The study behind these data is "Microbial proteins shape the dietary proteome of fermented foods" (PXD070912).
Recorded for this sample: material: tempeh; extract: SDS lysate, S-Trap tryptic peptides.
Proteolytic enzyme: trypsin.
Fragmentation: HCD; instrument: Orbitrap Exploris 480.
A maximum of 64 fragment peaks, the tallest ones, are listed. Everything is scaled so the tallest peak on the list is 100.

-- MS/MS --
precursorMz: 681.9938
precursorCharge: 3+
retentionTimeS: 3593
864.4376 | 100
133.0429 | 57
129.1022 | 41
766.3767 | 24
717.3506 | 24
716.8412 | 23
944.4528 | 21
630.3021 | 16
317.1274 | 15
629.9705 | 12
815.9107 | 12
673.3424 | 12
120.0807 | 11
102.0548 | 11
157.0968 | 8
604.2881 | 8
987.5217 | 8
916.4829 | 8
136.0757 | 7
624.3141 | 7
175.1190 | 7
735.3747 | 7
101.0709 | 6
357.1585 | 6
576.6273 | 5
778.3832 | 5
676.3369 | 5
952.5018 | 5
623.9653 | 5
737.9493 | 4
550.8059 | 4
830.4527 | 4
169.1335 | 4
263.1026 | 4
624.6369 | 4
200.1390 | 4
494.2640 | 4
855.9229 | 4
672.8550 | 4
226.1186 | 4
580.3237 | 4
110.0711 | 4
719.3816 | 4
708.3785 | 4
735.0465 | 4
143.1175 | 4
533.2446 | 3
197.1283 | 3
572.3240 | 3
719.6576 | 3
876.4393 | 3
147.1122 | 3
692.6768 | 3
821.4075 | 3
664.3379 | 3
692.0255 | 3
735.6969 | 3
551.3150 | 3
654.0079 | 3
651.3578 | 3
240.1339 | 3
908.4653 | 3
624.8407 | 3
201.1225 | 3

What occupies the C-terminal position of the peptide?
Arginine [R].

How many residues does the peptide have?
The peptide has 18 residues.

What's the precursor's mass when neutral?
That works out to 2042.960 Da: (m/z − 1.00728) × 3.

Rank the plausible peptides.
GVC[+57.0215]PVVGC[+57.0215]RNDLLATC[+57.0215]PR (confidence 0.90)

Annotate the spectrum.
864.4376  y15++
133.0429  imm. C(cam)
129.1022  a2+
766.3767  y13++
716.8412  y12++
944.4528  y16++
630.3021  y16+++ isotope
317.1274  b3+
629.9705  y16+++
815.9107  y14++
157.0968  b2+
604.2881  y5+
175.1190  y1+
357.1585  internal VC[+57.0215]P
576.6273  y15+++
830.4527  y7+
169.1335  internal PV-CO
855.9229  y15-NH3++
533.2446  y4+
197.1283  internal PV